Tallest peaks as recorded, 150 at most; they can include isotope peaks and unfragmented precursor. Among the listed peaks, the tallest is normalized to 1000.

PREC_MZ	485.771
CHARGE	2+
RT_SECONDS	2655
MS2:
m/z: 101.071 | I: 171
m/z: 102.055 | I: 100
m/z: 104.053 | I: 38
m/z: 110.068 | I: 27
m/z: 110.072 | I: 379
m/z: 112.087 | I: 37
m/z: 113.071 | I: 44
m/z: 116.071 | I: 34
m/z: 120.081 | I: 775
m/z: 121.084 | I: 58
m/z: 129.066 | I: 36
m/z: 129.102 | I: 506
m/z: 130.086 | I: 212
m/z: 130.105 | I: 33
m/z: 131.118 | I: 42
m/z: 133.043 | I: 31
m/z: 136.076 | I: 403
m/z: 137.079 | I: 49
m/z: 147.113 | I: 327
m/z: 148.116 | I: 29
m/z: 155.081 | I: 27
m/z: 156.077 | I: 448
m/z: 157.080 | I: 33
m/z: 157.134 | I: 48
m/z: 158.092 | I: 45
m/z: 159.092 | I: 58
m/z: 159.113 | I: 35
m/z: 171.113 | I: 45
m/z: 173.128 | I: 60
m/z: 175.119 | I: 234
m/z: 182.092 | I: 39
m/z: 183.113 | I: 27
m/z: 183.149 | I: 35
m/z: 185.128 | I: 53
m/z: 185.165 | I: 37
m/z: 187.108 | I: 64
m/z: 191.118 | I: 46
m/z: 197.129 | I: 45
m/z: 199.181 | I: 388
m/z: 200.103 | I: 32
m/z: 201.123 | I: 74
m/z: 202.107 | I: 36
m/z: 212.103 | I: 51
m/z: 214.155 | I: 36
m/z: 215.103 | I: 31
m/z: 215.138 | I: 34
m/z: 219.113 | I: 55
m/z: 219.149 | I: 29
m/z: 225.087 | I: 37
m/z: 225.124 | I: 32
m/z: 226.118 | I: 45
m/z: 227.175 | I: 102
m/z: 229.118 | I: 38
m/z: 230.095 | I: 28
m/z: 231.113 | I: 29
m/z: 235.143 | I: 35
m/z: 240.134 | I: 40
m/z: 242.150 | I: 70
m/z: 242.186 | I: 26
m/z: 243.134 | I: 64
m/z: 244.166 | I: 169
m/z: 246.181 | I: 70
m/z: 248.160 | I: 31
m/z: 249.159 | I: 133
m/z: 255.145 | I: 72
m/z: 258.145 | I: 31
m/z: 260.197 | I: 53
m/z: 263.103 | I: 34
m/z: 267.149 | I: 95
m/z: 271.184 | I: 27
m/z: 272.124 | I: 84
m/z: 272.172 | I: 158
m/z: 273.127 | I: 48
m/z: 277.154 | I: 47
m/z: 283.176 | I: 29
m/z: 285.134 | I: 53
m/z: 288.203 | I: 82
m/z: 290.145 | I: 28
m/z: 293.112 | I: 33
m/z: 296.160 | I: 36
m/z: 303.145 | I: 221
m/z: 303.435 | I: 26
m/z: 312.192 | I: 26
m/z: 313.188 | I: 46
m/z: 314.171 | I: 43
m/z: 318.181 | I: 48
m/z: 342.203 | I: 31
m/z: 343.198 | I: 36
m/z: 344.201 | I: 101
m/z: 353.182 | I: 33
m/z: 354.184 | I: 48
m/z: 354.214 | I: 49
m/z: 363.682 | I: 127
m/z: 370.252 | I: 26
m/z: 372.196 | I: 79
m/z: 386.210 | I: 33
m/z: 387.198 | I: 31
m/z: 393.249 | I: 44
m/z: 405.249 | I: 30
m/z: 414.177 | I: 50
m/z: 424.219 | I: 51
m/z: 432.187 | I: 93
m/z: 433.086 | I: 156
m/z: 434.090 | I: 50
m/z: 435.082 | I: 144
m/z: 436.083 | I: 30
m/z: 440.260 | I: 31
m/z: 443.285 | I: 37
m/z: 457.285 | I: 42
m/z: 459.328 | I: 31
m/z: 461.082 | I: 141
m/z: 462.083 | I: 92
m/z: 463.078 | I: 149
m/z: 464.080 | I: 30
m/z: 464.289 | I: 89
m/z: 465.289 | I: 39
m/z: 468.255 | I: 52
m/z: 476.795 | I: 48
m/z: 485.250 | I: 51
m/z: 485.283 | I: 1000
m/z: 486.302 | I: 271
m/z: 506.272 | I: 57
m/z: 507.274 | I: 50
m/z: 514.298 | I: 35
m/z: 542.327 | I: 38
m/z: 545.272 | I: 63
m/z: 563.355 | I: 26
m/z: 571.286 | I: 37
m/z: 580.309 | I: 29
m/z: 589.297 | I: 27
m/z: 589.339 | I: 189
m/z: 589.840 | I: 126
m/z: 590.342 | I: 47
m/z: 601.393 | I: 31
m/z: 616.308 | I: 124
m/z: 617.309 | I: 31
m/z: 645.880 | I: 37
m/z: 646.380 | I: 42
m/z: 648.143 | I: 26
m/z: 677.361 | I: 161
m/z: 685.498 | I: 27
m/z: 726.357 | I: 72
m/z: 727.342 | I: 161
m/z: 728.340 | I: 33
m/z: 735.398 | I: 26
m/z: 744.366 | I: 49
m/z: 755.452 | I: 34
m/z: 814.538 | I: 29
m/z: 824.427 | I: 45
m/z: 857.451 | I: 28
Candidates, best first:
1) ILQALEFH	near certain
Molecular formula: C46H71N11O12; Calculated mass: 969.5284 Da; Observed mass: 969.527 Da; Peptide ends: one end was not made by the enzyme
Peak assignments:
imm. Q	101.071
imm. E	102.055
imm. H	110.072
imm. F	120.081
imm. F 13C	121.084
y1	156.077
y1 13C	157.080
a2	199.181
b2	227.175
y2-H2O	285.134
internal-ALE-H2O	296.160
y2	303.145
internal-LQA	313.188
internal-ALE	314.171
y6-H2O²⁺	363.682
y3-H2O	414.177
y3	432.187
y4	545.272
y5	616.308
y5 13C	617.309
y6-H2O	726.357
y6-NH3	727.342
y6-NH3 13C	728.340
y6	744.366
y7	857.451

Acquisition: Enzyme: trypsin. MS/MS acquired on Q Exactive HF-X.